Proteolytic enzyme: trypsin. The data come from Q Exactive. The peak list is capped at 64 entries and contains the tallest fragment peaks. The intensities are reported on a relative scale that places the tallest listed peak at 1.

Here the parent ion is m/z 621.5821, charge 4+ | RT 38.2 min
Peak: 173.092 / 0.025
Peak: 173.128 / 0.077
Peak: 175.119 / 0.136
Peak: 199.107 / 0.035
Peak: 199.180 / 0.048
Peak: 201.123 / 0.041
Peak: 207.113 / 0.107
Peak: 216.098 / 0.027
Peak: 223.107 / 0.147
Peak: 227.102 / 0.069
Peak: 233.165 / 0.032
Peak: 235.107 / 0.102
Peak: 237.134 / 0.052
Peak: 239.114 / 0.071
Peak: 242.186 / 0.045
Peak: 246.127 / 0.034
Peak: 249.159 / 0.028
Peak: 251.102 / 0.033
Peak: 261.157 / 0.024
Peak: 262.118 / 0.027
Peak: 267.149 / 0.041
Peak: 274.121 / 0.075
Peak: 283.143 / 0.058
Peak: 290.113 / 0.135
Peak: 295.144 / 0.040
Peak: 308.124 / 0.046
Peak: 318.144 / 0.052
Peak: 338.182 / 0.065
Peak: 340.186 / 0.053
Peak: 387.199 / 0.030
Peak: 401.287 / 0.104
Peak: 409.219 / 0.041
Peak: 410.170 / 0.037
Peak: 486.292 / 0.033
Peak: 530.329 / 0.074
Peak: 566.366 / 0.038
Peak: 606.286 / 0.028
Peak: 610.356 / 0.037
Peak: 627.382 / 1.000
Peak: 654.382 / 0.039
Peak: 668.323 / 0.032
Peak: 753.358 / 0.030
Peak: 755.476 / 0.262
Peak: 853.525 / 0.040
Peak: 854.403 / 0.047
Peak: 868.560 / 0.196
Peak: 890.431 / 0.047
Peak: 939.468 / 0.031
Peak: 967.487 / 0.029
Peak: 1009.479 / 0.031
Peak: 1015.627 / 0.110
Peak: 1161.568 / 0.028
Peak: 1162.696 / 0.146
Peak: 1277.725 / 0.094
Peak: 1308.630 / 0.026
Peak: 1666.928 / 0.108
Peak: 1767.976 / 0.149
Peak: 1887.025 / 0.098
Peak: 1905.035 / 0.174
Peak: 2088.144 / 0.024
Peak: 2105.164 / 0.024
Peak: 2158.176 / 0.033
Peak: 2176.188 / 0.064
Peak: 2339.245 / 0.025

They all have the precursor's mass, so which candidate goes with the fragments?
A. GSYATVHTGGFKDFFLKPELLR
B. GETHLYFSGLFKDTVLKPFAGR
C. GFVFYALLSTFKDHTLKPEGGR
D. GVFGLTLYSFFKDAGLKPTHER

Option A.

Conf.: 99%
Interpreted peaks:
627.38 → y5
755.48 → y6
868.56 → y7
1905.04 → y16
1767.98 → y15
223.11 → internal SY-CO
1162.70 → y9
175.12 → y1
290.11 → b3-H2O
1015.63 → y8
1666.93 → y14
207.11 → internal YA-CO
401.29 → y3
235.11 → internal YA
1887.03 → y16-H2O
1277.73 → y10
173.13 → internal TV-CO
530.33 → y4
239.11 → internal HT
227.10 → internal PE
338.18 → internal TVH
2176.19 → y19
340.19 → internal PEL
237.13 → internal VH
308.12 → b3
242.19 → internal LK
201.12 → internal TV
267.15 → internal FF-CO
409.22 → internal ATVH
295.14 → internal FF
610.36 → y5-NH3
410.17 → internal DFF
199.11 → internal PE-CO
251.10 → internal SY
2158.18 → y19-H2O
233.17 → internal FL-CO
262.12 → internal GGF
216.10 → internal TGG
173.09 → internal AT
2339.25 → y20
261.16 → internal FL
2105.16 → y18